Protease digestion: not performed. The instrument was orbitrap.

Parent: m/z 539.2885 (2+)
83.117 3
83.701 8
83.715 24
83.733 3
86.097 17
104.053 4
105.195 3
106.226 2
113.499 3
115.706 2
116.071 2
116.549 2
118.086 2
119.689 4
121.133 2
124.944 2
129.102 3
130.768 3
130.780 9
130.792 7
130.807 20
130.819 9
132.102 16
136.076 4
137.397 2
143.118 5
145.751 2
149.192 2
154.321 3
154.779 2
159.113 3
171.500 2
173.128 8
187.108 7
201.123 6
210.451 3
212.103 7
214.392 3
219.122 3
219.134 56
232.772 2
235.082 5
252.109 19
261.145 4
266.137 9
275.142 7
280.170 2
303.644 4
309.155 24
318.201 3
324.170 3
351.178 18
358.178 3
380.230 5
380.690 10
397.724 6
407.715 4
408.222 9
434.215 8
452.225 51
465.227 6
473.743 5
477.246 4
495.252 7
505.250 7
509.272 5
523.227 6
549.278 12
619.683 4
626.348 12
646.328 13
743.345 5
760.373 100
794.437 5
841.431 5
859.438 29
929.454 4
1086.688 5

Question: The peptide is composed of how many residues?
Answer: 10 residues.

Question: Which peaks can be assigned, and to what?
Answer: 132.102 (y1 +L), 219.134 (y2 +S), 318.201 (y3 +V), 626.348 (y6 +PPN), 252.109 (b2 +NH), 351.178 (b3 +V), 452.225 (b4 +T), 549.278 (b5 +P), 275.142 (b5^2), 646.328 (b6 +P), 760.373 (b7 +N), 380.690 (b7^2), 859.438 (b8 +V), 473.743 (b9^2 +S), 201.123 (y2-H2O), 235.082 (b2-NH3), 434.215 (b4-H2O), 266.137 (b5-H2O^2), 743.345 (b7-NH3), 841.431 (b8-H2O), 929.454 (b9-NH3), 465.227 (b9-NH3^2), 159.113 (internal-VS-CO), 187.108 (internal-VS), 212.103 (internal-PN), 309.155 (internal-PPN), 408.222 (internal-PPNV), 495.252 (internal-PPNVS), 86.097 (imm(L/I))

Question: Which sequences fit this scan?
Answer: NHVTPPNVSL
Confidence in the match: 99%

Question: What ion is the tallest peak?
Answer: The peak at m/z 760.373 is the ion b7, which here means the first 7 residues (NHVTPPN), charge 1+.

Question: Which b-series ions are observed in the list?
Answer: b2, b3, b4, b5, b6, b7, b8 and b9.

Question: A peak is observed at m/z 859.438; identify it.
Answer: The ion at m/z 859.438 is b8, corresponding to the first 8 residues (NHVTPPNV), charge 1+.